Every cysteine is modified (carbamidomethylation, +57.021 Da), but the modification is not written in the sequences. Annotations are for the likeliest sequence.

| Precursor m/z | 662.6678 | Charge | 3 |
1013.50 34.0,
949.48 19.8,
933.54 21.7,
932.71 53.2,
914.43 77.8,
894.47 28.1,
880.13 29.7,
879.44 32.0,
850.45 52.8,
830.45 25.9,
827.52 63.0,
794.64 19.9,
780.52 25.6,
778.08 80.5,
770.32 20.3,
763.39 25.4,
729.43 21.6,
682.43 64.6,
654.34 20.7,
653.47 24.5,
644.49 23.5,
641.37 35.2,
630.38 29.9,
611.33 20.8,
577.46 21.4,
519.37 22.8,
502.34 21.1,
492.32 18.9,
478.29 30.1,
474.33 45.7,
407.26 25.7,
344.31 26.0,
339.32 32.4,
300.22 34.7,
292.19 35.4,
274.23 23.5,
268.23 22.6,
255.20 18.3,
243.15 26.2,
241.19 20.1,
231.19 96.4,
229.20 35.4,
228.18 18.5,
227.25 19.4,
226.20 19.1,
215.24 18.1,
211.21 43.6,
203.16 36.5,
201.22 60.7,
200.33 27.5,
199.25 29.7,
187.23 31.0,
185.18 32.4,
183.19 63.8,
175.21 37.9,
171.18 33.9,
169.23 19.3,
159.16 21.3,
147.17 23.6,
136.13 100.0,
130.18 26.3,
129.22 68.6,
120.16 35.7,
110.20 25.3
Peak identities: 147.17 (y1), 407.26 (y3), 478.29 (y4), 641.37 (y5), 770.32 (y6), 827.52 (y7), 914.43 (y8), 1013.50 (y9), 231.19 (b2), 344.31 (b3), 611.33 (b6), 682.43 (b7), 129.22 (y1-H2O), 203.16 (a2), 136.13 (Y immonium)
Proposed peptides:
- TELPLGAYQVSGEYAM[+15.9949]IK, high
Formula: C89H140N20O29S
Calculated monoisotopic mass: 1984.9816 Da
Error: -0.0 ppm
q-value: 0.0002
Neutral mass: 1984.982 Da
Order not shown by the fragments: T1-E2, P4-G6, Y8-Q9, M16-I17

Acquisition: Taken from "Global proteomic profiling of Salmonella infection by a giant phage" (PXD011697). The sample derives from Salmonella phage SPN3US. Conditions of this sample: material: cells; medium: M9CA medium with glucose. Proteins were proteolysed with trypsin. Data acquired on Orbitrap Fusion Lumos. Low-resolution MS/MS; allow 0.5 m/z on fragment masses.